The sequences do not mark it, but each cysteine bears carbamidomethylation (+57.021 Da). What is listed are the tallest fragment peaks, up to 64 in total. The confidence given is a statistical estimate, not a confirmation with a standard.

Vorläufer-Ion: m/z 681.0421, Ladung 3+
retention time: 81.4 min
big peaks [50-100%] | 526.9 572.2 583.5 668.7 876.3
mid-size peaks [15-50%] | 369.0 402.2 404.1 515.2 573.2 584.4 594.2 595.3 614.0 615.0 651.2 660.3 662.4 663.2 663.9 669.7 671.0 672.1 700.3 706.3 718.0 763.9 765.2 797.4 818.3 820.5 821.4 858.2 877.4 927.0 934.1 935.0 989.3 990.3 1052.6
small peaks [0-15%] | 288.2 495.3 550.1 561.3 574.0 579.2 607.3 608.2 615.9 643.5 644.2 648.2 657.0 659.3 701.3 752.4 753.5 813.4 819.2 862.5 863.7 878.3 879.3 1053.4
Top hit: TSEMSAVGLLPAALQGINIR - near certain
Modifications: none
Calculated mass: 2040.1038 Da
Precursor error: +0.3 ppm
Matched intensity: 57%
Bonds covered: 15 of 19
Neutral mass: 2040.104 Da
Order taken from the database: T1-S2, G8-L9, P11-A13
Assigned peaks:
| m/z | ion |
|---|---|
| 526.9 | y10(2+) |
| 668.7 | y13(2+) |
| 583.5 | y11(2+) |
| 572.2 | y5 |
| 876.3 | b9 |
| 763.9 | b16(2+) |
| 402.2 | y3 |
| 989.3 | b10 |
| 573.2 | y5 13C |
| 706.3 | b7 |
| 700.3 | y6 |
| 820.5 | b17(2+) |
| 1052.6 | y10 |
| 927.0 | y18(2+) |
| 718.0 | y14(2+) |
| 934.1 | b19(2+) |
| 990.3 | b10 13C |
| 515.2 | y4 |
| 662.4 | b14-H2O(2+) |
| 797.4 | y16(2+) |
| 813.4 | y7 |
| 753.5 | y15(2+) |
| 288.2 | y2 |
| 701.3 | y6 13C |
| 495.3 | b10(2+) |
| 862.5 | y17(2+) |

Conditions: The enzyme used for digestion was trypsin. Ions fragmented via CID. MS2 resolution: low (0.5 m/z tolerance).